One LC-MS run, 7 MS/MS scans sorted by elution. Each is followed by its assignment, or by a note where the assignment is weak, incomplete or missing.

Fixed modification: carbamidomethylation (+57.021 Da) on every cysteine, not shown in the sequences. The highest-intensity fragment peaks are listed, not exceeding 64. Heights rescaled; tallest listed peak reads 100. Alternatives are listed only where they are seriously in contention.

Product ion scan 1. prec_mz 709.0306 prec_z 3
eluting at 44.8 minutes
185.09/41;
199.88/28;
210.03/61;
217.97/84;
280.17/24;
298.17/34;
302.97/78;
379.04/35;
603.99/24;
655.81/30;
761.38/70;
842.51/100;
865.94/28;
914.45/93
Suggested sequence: SPLPGPSEEKTLQPSSQNTK
Estimated probability: 0.60
Matched peaks: [(185.09, "b2"), (280.17, "b3-H2O"), (298.17, "b3"), (761.38, "y7"), (865.94, "y16^2"), (914.45, "y17^2")]

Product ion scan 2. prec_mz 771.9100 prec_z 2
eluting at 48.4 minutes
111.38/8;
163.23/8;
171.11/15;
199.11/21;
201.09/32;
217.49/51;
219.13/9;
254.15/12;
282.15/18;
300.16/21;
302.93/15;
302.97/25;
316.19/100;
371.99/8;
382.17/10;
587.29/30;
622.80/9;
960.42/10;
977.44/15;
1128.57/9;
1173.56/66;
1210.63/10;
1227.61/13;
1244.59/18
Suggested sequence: EAAQKAVNSATGVPTV
Estimated probability: 0.90
Elemental formula: C65H111N19O24
Precursor mass error: +0.3 ppm
Cleavages seen: 4 of 15
Matched peaks: [(201.09, "b2"), (219.13, "y2"), (254.15, "GVP internal"), (316.19, "y3"), (382.17, "b4-H2O"), (1128.57, "b12")]

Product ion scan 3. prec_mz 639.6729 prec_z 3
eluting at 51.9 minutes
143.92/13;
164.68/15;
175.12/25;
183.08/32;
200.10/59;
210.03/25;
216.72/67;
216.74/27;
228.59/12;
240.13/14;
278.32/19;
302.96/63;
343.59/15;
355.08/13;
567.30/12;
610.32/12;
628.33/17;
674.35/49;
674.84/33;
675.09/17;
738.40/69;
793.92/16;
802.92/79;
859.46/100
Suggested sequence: AQLEKTIETLRENSER
Estimated probability: 0.90
Elemental formula: C79H137N25O30
Precursor mass error: +0.3 ppm
Cleavages seen: 5 of 15
Matched peaks: [(175.12, "y1"), (183.08, "b2-NH3"), (200.10, "b2"), (674.35, "y11^2"), (738.40, "y12^2"), (793.92, "y13-H2O^2"), (802.92, "y13^2"), (859.46, "y14^2")]

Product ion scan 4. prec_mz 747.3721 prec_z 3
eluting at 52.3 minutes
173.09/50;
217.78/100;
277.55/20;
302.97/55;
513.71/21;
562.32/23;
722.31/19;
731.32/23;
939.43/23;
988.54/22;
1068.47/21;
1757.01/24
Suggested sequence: KDTEAGETFSSVQANLSKAEK
Estimated probability: 0.60
Matched peaks: [(173.09, "b3^2"), (562.32, "y5"), (731.32, "b7"), (988.54, "y9")]

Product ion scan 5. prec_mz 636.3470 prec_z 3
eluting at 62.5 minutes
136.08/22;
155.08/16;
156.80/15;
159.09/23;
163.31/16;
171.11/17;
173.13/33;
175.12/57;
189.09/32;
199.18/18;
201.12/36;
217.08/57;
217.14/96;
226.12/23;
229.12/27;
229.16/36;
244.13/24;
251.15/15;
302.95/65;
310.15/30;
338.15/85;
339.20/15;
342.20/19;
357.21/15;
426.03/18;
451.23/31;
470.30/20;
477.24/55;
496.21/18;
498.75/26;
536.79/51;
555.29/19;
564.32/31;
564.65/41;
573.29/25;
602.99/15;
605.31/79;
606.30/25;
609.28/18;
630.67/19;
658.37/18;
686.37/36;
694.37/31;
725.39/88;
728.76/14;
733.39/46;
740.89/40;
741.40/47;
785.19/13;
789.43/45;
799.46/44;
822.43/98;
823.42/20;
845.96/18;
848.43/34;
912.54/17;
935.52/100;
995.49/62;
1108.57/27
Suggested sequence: TDLKDLIIFDKQSSQR
Estimated probability: 0.99
Elemental formula: C83H139N23O28
Precursor mass error: +1.7 ppm
Cleavages seen: 12 of 15
Matched peaks: [(175.12, "y1"), (189.09, "a2"), (217.08, "b2"), (342.20, "DLI internal"), (357.21, "DLK internal"), (470.30, "LKDL internal"), (477.24, "y4"), (555.29, "b5-H2O"), (564.32, "y14^3"), (564.65, "y14^3+i"), (573.29, "b5"), (605.31, "y5"), (630.67, "p-NH3^3"), (658.37, "a6"), (686.37, "b6"), (725.39, "y12^2"), (733.39, "y6"), (789.43, "y13^2"), (799.46, "b7"), (845.96, "y14^2"), (848.43, "y7"), (912.54, "b8"), (995.49, "y8"), (1108.57, "y9")]

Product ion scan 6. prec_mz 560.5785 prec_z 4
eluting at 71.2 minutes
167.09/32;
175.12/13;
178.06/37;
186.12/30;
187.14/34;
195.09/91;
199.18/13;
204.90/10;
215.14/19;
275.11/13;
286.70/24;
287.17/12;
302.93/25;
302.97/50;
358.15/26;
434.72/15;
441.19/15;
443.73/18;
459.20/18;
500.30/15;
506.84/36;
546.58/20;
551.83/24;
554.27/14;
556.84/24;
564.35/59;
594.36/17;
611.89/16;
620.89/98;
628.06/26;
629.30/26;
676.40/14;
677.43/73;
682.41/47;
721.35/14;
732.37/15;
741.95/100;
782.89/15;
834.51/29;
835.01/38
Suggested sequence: GHYTIGKEIIDLVLDRIRK
Estimated probability: 0.99
Elemental formula: C101H171N29O28
Precursor mass error: +0.0 ppm
Cleavages seen: 11 of 18
Matched peaks: [(167.09, "a2"), (186.12, "GK internal"), (187.14, "TI-CO internal"), (195.09, "b2"), (215.14, "TI internal"), (286.70, "y4^2"), (358.15, "b3"), (434.72, "b8-H2O^2"), (441.19, "b4-H2O"), (443.73, "b8^2"), (459.20, "b4"), (506.84, "y8^2"), (554.27, "b5-H2O"), (564.35, "y9^2"), (611.89, "y10-H2O^2"), (620.89, "y10^2"), (628.06, "y16^3"), (629.30, "b6"), (677.43, "y11^2"), (682.41, "y17^3"), (741.95, "y12^2"), (834.51, "y14^2"), (835.01, "y14^2+i")]

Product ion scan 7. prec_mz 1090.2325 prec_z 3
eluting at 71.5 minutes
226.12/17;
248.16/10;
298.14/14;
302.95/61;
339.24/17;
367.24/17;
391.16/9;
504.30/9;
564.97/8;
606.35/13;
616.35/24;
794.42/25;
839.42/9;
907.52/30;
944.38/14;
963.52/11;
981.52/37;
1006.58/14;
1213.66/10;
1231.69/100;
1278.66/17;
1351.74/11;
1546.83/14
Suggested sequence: LGPVPSSTIEPAEAQSASSDLPQVLSTSTGLTK
Estimated probability: 0.90
Elemental formula: C140H234N36O53
Precursor mass error: +1.1 ppm
Cleavages seen: 10 of 32
Matched peaks: [(226.12, "PQ internal"), (248.16, "y2"), (298.14, "EPA internal"), (339.24, "a4"), (367.24, "b4"), (606.35, "y6"), (616.35, "y12^2"), (794.42, "y8"), (907.52, "y9"), (963.52, "b10-H2O"), (981.52, "b10"), (1006.58, "y10"), (1213.66, "y12-H2O"), (1231.69, "y12"), (1278.66, "b13"), (1546.83, "y15")]

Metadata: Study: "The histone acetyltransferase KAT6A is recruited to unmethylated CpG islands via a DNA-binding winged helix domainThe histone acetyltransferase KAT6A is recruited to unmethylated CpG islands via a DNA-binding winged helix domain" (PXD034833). The sample is from Homo sapiens. Affinity purification–mass spectrometry to identify interaction partners of the histone acetyltransferase KAT6A. FLAG-HA-tagged wild-type KAT6A, a winged helix WH1 KQ-AA DNA-binding mutant and a FLAG-HA-GFP control were stably expressed in HEK293 cells and immunoprecipitated, in biological triplicates. Recorded for this sample: strain: HEK293; material: cells; extract: FLAG immunoprecipitation. The digesting enzyme was trypsin. Recorded with HCD fragmentation (instrument: Q Exactive HF).